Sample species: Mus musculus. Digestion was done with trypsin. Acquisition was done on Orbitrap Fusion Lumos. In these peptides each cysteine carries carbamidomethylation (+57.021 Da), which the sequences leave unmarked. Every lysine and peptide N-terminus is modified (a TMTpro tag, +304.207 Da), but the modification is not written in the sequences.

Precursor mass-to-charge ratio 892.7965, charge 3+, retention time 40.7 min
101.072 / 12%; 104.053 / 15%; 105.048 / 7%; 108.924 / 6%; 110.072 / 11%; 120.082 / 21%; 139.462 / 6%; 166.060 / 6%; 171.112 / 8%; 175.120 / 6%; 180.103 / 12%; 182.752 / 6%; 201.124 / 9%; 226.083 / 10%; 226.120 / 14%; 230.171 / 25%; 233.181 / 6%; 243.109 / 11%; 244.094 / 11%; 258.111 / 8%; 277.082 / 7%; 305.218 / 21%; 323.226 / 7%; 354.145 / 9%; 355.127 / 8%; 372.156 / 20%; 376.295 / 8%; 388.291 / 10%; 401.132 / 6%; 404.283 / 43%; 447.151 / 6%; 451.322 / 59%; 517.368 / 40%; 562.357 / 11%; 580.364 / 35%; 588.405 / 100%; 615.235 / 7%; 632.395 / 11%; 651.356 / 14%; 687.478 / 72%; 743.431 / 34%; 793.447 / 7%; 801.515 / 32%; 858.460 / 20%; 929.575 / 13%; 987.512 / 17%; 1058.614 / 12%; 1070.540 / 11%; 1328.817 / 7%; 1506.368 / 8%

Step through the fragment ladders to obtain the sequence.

Precursor (3+) at m/z 892.7965: neutral mass 2675.368 Da.

Here is the y series, read from the C-terminus and starting from water plus a proton (19.018):
y1 451.322: +432.304 = K(+304.21)
y2 580.364: +129.042 = E
y3 743.431: +163.067 = Y
y4 858.460: +115.029 = D
y5 987.512: +129.052 = E
MH+ minus the last y ion: 1688.86 = residues not identified by this step

b series, read from the N-terminus, starting from a proton (1.007):
b1 404.283: +403.276 = V with the terminal +304.21
b2 517.368: +113.085 = L/I
b3 588.405: +71.037 = A
b4 687.478: +99.073 = V
b5 801.515: +114.037 = N
b6 929.575: +128.060 = Q
b7 1058.614: +129.039 = E

From b 1058.614, y 987.512 and the neutral mass: 631.26 = residues not identified by this step

That gives VLAVNQE[gap 631.26]EDYEK; these steps do not settle the rest. Read L as L or I.

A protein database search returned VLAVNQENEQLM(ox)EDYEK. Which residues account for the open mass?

631.26: NEQLM(ox), 631.264 by calculation
Its calculated mass is 2675.361 Da, and the precursor gives 2675.368.

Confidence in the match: almost certain, 99%
Peaks accounted for: imm(Q) 101.072; imm(M) 104.053; internal AV 171.112; internal EN-H2O 226.083; internal NQ 243.109; internal EN 244.094; internal QE 258.111; a1 376.295; b1 404.283; y1 451.322; b2 517.368; y2-H2O 562.357; y2 580.364; b3 588.405; b4 687.478; y3 743.431; b5 801.515; y4 858.460; b6 929.575; y5 987.512; b7 1058.614; y6-CH4SO 1070.540